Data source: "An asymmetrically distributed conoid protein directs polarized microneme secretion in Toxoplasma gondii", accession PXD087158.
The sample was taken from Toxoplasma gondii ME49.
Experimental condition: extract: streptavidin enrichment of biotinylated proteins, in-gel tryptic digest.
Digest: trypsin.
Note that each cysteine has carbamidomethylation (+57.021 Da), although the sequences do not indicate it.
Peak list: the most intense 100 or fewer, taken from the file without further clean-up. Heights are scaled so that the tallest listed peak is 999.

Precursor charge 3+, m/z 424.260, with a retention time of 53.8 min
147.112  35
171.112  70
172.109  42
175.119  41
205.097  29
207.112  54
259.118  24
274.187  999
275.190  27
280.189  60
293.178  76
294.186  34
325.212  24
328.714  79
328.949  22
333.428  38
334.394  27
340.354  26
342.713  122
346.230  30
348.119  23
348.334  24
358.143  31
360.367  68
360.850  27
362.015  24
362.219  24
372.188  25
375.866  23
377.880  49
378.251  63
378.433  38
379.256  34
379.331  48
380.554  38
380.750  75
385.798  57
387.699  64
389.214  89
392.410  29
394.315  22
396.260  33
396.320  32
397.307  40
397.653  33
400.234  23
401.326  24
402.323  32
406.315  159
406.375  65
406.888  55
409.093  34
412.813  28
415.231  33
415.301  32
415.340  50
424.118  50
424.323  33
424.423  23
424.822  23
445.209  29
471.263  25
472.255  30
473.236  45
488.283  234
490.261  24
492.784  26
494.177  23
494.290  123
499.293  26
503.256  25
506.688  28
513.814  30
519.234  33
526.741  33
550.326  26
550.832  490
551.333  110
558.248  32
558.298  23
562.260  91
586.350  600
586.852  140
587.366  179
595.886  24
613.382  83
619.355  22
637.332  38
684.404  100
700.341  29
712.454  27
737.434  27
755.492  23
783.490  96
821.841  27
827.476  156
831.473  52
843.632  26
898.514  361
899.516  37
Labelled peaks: 175.119 y1 | 274.187 y2 | 389.214 y3 | 488.283 y4 | 684.404 y6 | 831.473 y7 | 494.290 y8++ | 550.832 y9++ | 586.350 y10++ | 171.112 b2 | 587.366 b5 | 294.186 b5++ | 342.713 b6++ | 783.490 b7 | 499.293 b9++ | 372.188 y3-NH3 | 755.492 a7 | 275.190 y2 iso1 | 551.333 y9++ iso1 | 586.852 y10++ iso1
Matches:
1) VALRFPVVDVR, probability 0.99
Modified residues: none
Monoisotopic mass: 1269.7557 Da
Share of listed intensity explained: 50%
Bond coverage: 10 of 10
Source protein: Rhoptry kinase family protein ROP11 (Incomplete catalytic triad) (ROP11, S8G6C2)
Residues: 230-240
Protein's organism: Toxoplasma gondii
Neutral mass: 1269.758 Da
Order not fixed by the main ion series: none